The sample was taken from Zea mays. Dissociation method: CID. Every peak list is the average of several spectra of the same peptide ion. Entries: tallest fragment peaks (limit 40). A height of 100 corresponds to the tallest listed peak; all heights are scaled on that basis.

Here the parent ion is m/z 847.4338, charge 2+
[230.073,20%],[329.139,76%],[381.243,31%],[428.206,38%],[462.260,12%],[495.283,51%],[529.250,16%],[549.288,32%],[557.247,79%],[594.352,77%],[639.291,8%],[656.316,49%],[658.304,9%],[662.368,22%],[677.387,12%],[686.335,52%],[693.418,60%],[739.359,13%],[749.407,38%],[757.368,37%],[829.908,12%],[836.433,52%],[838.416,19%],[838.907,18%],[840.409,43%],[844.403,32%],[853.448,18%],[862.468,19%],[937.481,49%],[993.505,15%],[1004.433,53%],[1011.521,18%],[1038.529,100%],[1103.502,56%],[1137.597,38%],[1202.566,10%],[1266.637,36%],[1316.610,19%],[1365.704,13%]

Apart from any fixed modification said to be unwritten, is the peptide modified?
No, none.

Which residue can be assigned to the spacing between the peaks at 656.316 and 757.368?
Delta = 101.052; match: threonine (T) (residue mass 101.048).

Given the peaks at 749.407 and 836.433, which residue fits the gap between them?
The spacing of 87.026 matches serine (S), whose residue mass is 87.032.

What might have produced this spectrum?
#1 NDVVEVTTSSISSLSR 99%

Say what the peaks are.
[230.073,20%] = b2,[329.139,76%] = b3,[381.243,31%] = unassigned,[428.206,38%] = b4,[462.260,12%] = y4,[495.283,51%] = unassigned,[529.250,16%] = a5,[549.288,32%] = y5,[557.247,79%] = b5,[594.352,77%] = unassigned,[639.291,8%] = b6-NH3,[656.316,49%] = b6,[658.304,9%] = unassigned,[662.368,22%] = y6,[677.387,12%] = unassigned,[686.335,52%] = unassigned,[693.418,60%] = unassigned,[739.359,13%] = b7-H2O,[749.407,38%] = y7,[757.368,37%] = b7,[829.908,12%] = unassigned,[836.433,52%] = y8,[838.416,19%] = precursor-H2O++,[838.907,18%] = precursor-NH3++,[840.409,43%] = b8-H2O,[844.403,32%] = unassigned,[853.448,18%] = unassigned,[862.468,19%] = unassigned,[937.481,49%] = y9,[993.505,15%] = unassigned,[1004.433,53%] = unassigned,[1011.521,18%] = unassigned,[1038.529,100%] = y10,[1103.502,56%] = unassigned,[1137.597,38%] = y11,[1202.566,10%] = unassigned,[1266.637,36%] = y12,[1316.610,19%] = unassigned,[1365.704,13%] = y13